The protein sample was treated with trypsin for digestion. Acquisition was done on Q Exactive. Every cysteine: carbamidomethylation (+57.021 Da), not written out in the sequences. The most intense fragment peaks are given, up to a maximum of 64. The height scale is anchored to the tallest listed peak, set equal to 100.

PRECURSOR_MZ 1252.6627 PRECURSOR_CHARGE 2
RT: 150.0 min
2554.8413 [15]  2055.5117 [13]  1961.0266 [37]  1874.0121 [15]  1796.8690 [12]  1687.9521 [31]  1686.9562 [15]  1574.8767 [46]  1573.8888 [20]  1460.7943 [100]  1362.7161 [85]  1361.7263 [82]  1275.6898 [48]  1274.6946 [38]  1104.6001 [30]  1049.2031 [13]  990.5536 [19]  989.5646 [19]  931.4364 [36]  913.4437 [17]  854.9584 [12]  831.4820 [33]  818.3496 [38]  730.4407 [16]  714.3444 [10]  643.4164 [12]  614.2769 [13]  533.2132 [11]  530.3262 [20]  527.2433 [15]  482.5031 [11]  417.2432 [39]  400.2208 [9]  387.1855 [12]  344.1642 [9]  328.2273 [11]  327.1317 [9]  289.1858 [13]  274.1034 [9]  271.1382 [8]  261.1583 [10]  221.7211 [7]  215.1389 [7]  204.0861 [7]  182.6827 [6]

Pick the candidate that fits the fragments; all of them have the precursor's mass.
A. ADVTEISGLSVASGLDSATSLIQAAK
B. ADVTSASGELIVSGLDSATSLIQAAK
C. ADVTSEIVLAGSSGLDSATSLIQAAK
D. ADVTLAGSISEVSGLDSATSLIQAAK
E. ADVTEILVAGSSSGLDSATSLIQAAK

Select B (ADVTSASGELIVSGLDSATSLIQAAK).

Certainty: 0.99
Explained peaks: 1460.7943 y15, 1361.7263 y14, 1275.6898 y13 iso1, 417.2432 y4, 818.3496 b9, 1274.6946 y13, 931.4364 b10, 831.4820 y8, 1104.6001 y11, 530.3262 y5, 1573.8888 y16, 989.5646 y10, 730.4407 y7, 527.2433 b6-H2O, 1686.9562 y17, 289.1858 y3, 614.2769 b7-H2O, 387.1855 b4, 643.4164 y6, 400.2208 y4-NH3, 274.1034 internal SGE, 271.1382 internal QAA